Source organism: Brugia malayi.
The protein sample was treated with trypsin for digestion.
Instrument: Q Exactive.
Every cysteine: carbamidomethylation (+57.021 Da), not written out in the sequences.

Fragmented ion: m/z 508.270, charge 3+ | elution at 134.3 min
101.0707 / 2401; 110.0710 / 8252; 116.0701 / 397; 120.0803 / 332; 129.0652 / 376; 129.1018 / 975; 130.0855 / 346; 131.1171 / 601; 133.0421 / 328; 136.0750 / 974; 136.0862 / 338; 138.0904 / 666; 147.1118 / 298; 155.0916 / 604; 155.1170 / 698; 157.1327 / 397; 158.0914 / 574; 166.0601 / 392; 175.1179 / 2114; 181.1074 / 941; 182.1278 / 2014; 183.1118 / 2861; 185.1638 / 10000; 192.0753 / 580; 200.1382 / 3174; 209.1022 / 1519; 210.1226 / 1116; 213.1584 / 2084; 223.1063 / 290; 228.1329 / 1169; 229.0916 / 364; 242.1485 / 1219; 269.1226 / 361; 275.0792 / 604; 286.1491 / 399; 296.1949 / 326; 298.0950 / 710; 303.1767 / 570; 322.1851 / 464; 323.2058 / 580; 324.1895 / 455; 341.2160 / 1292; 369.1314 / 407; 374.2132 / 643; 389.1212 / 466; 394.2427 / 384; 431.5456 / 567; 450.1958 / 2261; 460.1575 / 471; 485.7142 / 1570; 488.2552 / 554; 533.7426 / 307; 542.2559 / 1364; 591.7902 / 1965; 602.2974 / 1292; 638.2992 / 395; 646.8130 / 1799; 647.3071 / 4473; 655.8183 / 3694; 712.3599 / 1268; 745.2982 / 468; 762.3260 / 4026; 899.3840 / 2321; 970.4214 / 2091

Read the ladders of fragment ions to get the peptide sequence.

The neutral mass is 1521.788 Da for the 3+ precursor at m/z 508.270.

y series, read from the C-terminus, beginning at water plus a proton (19.018):
y1 175.1179: +156.1001 = R
y2 303.1767: +128.0588 = Q
y3 374.2132: +71.0365 = A
y4 488.2552: +114.0420 = N
y5 602.2974: +114.0422 = N
y6 762.3260: +160.0286 = C(+57.02)
y7 899.3840: +137.0580 = H
y8 970.4214: +71.0374 = A
The whole peptide (MH+) lies 552.37 above the last y ion, matching an unassigned stretch

b ladder from the N-terminus, baseline proton = 1.007:
b2 213.1584: +212.1511 = tentatively L/I + V, order unknown
b3 341.2160: +128.0576 = Q

Given the precursor mass, the b ion at 341.2160 and the y ion at 970.4214 break bonds that are 212.17 apart: tentatively L/I + V, order unknown

That gives <gap 212.1511>Q<gap 212.17>AHCNNAQR; these steps do not settle the rest.

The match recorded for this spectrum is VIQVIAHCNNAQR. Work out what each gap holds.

212.1511 Da is VI, whose residues add up to 212.152.
212.17 Da is VI, whose residues add up to 212.152.
Its calculated mass is 1521.783 Da, and the precursor gives 1521.788.

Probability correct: 99%
Peak annotations: a2 at 185.1638, immonium H at 110.0710, y11-17^2+ at 647.3071, y6 at 762.3260, y11^2+ at 655.8183, internal-QV-28 at 200.1382, immonium Q at 101.0707, y7 at 899.3840, y7^2+ at 450.1958, y1 at 175.1179, y8 at 970.4214, b2 at 213.1584, y10^2+ at 591.7902, y8^2+ at 485.7142, internal-AH at 209.1022, y9^2+ at 542.2559, b3 at 341.2160, y5 at 602.2974, y12^2+ at 712.3599, internal-IQ at 242.1485, internal-QV at 228.1329, internal-AH-28 at 181.1074, internal-HC at 298.0950, y3 at 374.2132, internal-CN at 275.0792, b3-18 at 323.2058, y1-17 at 158.0914, y2 at 303.1767, y4 at 488.2552, internal-CNNA at 460.1575, y6-17 at 745.2982, internal-CNN at 389.1212, internal-IAH at 322.1851, b3-17 at 324.1895, internal-AHC at 369.1314, y2-17 at 286.1491, internal-NN at 229.0916, immonium C(cam) at 133.0421, y9-17^2+ at 533.7426